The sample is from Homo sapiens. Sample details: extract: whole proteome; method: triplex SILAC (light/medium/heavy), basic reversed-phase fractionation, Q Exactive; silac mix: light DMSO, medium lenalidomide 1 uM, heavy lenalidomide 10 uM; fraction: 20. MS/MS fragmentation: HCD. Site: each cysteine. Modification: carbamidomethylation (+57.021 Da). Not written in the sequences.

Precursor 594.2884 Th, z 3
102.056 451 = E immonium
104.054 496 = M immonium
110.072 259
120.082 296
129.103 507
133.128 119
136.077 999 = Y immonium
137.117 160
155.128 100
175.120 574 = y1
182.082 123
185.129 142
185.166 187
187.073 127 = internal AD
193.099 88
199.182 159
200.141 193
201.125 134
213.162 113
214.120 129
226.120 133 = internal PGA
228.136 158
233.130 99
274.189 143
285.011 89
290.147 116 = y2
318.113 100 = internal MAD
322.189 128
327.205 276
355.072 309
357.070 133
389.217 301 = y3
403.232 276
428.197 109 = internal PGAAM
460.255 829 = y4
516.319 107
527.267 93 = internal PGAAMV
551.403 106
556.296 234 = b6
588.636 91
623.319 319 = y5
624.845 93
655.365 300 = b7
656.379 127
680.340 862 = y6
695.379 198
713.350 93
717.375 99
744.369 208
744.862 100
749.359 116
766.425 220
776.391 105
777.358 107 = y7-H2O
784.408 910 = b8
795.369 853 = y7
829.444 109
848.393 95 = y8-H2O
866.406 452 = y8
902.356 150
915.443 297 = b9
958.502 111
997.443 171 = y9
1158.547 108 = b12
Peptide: KPGAAMVEMADGYAVDR (very strong, 99%)
Mods: none | Precursor error: +8.4 ppm | Bond coverage: 11 of 16 | Protein: Heterogeneous nuclear ribonucleoprotein L (HNRNPL, P14866) | Protein positions: 418-434 | Protein's organism: Homo sapiens | Precursor neutral mass: 1779.843 Da